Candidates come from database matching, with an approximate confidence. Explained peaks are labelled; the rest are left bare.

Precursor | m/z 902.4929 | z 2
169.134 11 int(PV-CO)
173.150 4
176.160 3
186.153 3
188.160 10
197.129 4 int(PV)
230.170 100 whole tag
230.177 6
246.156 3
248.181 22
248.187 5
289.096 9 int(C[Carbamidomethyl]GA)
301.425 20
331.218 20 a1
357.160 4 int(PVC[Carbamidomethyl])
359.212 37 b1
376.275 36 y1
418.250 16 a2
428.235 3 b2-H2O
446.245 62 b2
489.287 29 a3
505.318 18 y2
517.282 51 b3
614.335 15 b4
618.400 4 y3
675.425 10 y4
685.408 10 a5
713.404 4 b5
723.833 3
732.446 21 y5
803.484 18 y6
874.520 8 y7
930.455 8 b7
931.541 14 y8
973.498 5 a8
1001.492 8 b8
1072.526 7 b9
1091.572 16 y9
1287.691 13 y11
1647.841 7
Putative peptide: [TMT6plex]-ESAPVC[Carbamidomethyl]GAAGGLEK[TMT6plex]
Reliability: confident, 99%
Mods: a TMT 6/10/11-plex tag on the N-terminus, carbamidomethylation on C6 and a TMT 6/10/11-plex tag on K14
Calculated monoisotopic mass: 1802.9602 Da
Precursor error: +6.1 ppm
Bonds covered: 13 of 13
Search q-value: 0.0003
Species: Mus musculus
Observed mass: 1802.971 Da

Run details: Taxon: Mus musculus. The sample: run type: fraction series; material: hippocampus; time: 12 months of age; extract: RIPA-insoluble fraction (8 M urea, 2% SDS); tmt mix: wild type and N40K transgenic; fraction: 32. Digest: trypsin. MS2 spectra: HCD, acquired on Q Exactive HF.